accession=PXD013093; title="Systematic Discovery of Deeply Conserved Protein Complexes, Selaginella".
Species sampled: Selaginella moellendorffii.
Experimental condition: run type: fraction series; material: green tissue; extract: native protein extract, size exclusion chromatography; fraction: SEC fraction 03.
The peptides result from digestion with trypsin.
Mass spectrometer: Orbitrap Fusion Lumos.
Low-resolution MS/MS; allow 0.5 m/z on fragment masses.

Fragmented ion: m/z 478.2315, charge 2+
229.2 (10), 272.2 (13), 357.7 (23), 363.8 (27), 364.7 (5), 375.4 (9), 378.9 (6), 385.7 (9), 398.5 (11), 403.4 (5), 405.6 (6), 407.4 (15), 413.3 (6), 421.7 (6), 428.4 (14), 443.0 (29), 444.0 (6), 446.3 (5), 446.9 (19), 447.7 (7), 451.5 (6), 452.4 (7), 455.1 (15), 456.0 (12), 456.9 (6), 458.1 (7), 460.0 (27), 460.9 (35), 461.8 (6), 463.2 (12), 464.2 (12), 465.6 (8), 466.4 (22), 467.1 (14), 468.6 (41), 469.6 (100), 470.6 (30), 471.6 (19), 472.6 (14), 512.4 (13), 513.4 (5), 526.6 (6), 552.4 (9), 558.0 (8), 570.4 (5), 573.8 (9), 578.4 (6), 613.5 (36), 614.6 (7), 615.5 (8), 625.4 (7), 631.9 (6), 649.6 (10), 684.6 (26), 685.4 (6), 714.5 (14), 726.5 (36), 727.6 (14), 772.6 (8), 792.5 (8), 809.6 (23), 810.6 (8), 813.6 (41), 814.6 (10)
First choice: AAENM[+15.9949]YIK
Probability correct: 98%
Theoretical neutral mass: 954.4481 Da; Residues whose order the peaks leave open: M5-I7
Assigned peaks: 272.2 is b_3; 407.4 is y_6^2; 443.0 is y_7^2; 469.6 is p-H2O^2; 570.4 is y_4; 684.6 is y_5; 685.4 is y_5 iso1; 792.5 is b_7-NH3; 809.6 is b_7; 810.6 is b_7 iso1; 813.6 is y_6; 814.6 is y_6 iso1